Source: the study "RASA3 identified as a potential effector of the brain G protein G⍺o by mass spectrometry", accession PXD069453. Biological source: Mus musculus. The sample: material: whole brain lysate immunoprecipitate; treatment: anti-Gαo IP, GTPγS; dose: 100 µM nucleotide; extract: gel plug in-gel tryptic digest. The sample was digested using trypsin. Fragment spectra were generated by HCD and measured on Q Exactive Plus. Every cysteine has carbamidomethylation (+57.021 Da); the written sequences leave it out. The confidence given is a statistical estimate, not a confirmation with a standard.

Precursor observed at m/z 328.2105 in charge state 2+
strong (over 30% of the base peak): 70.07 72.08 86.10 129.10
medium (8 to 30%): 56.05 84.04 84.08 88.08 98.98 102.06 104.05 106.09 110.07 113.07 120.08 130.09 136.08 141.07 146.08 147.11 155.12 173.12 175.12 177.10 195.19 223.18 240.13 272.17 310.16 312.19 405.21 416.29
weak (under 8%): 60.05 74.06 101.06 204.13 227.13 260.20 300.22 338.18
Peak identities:
86.10: Imm-L/I
72.08: Imm-V
129.10: y1-18
84.08: Imm-K-17
147.11: y1
130.09: y1-17
56.05: a1
84.04: b1
416.29: y4
141.07: b2
113.07: a2
240.13: b3
260.20: y2
Top candidate: (+26)-GGVVGIK (prob. 85%)
Modified residues: an acetaldehyde adduct on the N-terminus; Precursor mass error: -0.0 ppm; Share of listed intensity explained: 44%; Backbone bonds with an ion: 5 of 6; Observed mass: 654.406 Da; Order not fixed by the main ion series: V4-G5